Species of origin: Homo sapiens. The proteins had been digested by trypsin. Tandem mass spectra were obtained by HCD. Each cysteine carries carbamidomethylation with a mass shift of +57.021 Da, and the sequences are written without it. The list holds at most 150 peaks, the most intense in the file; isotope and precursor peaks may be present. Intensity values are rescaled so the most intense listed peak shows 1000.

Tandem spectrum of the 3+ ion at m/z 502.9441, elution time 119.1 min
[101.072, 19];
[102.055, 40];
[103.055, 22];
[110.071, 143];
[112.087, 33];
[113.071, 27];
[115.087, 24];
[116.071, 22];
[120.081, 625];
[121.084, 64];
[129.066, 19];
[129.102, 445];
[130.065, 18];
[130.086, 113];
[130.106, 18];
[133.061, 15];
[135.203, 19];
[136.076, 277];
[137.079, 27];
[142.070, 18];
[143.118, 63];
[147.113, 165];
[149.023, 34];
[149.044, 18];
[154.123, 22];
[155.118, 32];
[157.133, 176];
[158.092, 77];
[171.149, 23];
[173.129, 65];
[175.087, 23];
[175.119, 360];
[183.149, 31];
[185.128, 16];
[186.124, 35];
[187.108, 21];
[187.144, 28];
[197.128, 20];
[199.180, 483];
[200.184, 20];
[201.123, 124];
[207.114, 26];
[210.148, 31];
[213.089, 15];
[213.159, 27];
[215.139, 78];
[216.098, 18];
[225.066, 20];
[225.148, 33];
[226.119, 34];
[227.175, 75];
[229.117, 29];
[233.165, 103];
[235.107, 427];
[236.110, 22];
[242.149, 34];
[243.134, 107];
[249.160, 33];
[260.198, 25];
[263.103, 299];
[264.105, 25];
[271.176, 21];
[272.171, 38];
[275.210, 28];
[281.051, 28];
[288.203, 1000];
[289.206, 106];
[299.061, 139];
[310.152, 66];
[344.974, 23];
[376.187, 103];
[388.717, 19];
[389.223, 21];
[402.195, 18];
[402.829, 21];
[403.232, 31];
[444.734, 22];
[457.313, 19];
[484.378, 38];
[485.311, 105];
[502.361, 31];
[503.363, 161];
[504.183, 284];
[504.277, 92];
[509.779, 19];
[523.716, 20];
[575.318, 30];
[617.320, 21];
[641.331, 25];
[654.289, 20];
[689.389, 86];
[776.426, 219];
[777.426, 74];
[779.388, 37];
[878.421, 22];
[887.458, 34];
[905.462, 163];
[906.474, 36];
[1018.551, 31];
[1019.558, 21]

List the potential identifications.
* LIDFLESGKTN(deam)LR	confident

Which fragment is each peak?
y1 = 175.119, y2 = 288.203, y3 = 403.232, y6 = 689.389, y7 = 776.426, y7++ = 388.717, y8 = 905.462, y9 = 1018.551, y9++ = 509.779, b2 = 227.175, y1-NH3 = 158.092, y2-NH3 = 271.176, y8-H2O = 887.458, a2 = 199.180, int GK = 186.124, int ID-CO = 201.123, int LE-CO = 215.139, int ID = 229.117, int DF-CO = 235.107, int LE = 243.134, int DF = 263.103, int IDF = 376.187, imm E = 102.055, imm R-NH3 = 112.087, imm F = 120.081, imm F isotope = 121.084, a2 isotope = 200.184, int DF-CO isotope = 236.110, int DF isotope = 264.105, y2 isotope = 289.206, y7 isotope = 777.426, y8 isotope = 906.474, y9 isotope = 1019.558

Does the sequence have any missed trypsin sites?
Missed cleavage count: 1; located after K9.

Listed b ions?
b2.

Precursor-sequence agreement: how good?
A theoretical m/z of 502.9436 puts the error at +1.0 ppm.